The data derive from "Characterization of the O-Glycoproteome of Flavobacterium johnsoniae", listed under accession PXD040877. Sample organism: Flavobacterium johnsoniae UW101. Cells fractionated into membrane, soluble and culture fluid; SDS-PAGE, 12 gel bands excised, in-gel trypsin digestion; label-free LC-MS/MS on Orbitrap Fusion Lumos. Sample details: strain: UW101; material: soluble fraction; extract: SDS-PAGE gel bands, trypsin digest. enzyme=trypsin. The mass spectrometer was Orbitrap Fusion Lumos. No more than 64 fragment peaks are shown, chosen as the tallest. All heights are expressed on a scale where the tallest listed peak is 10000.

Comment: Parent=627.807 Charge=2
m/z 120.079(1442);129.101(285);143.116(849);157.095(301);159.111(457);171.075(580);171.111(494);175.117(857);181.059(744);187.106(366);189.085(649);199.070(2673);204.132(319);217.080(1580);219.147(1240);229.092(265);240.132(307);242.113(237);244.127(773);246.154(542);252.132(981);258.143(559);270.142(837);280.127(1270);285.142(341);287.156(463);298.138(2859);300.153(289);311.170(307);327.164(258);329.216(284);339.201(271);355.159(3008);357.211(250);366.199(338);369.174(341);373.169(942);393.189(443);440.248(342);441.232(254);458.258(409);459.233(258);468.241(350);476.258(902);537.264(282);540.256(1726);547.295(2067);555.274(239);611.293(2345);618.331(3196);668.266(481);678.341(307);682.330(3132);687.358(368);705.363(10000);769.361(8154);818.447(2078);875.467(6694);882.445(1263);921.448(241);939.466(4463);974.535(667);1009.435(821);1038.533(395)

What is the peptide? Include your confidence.
ESVGLSAAFM[Oxidation]AR
Posterior probability: 0.99

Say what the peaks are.
y1: 175.117
y2: 246.154
y3: 393.189
y4: 540.256
y5: 611.293
y6: 682.330
y7: 769.361
y8: 882.445
y9: 939.466
y10: 1038.533
b2: 217.080
b4: 373.169
y4-CH4SO: 476.258
y5-CH4SO: 547.295
y6-CH4SO: 618.331
y7-CH4SO: 705.363
y8-CH4SO: 818.447
y9-CH4SO: 875.467
y9-H2O: 921.448
y10-CH4SO: 974.535
b2-H2O: 199.070
b3-H2O: 298.138
b4-H2O: 355.159
b5-H2O: 468.241
b6-H2O: 555.274
a2: 189.085
internal-VG-CO: 129.101
internal-GL-CO: 143.116
internal-VG: 157.095
internal-SV-CO: 159.111
internal-GL: 171.111
internal-SV: 187.106
internal-GLS-H2O: 240.132
internal-SVG: 244.127
internal-GLS: 258.143
internal-SVGL: 357.211
imm F: 120.079

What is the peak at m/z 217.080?
m/z 217.080, ion b2, the first 2 residues (ES), charge 1+.

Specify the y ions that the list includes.
y1, y2, y3, y4, y5, y6, y7, y8, y9 and y10.